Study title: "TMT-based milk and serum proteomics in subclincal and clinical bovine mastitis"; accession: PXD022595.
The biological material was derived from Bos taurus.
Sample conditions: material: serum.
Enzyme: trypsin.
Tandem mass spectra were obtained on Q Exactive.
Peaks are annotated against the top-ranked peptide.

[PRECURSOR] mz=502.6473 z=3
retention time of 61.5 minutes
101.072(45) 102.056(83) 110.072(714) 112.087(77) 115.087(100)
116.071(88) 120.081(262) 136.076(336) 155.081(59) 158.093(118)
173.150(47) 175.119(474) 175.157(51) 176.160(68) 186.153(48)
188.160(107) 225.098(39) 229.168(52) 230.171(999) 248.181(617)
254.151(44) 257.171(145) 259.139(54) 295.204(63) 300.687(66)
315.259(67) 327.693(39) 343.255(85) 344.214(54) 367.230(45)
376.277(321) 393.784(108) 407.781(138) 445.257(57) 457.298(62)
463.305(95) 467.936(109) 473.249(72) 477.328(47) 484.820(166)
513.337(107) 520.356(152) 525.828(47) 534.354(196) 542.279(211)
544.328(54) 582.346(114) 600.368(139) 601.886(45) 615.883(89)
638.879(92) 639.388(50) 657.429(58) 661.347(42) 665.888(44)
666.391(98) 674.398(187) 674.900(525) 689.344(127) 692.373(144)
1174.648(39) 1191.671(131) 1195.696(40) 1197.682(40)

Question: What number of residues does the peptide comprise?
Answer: Residue count: 9.

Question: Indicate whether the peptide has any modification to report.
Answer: Yes. The peptide carries the following: a TMT 6/10/11-plex tag on the N-terminus and a TMT 6/10/11-plex tag on K3.

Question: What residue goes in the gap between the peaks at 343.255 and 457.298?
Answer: The gap amounts to 114.043; the matching residue is asparagine (N) at residue mass 114.043.

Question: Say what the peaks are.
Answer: y(1) (175.119), y(6) (692.373), y(8)²⁺ (582.346), b(1) (343.255), b(2) (457.298), b(3)²⁺ (407.781), b(5)²⁺ (484.820), b(6)²⁺ (534.354), b(7)²⁺ (615.883), y(1)-NH3 (158.093), y(2)-NH3 (259.139), a(1) (315.259), internal-PGV (254.151), imm(R-NH3) (112.087), imm(Y) (136.076), cleaved tag (230.171)

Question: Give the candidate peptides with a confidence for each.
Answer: [+229.1629]-LNK[+229.1629]PGVYTR (very strong)

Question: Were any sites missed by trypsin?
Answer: None.

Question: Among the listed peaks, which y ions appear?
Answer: y1, y6 and y8.

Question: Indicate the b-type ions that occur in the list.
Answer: b1, b2, b3, b5, b6 and b7.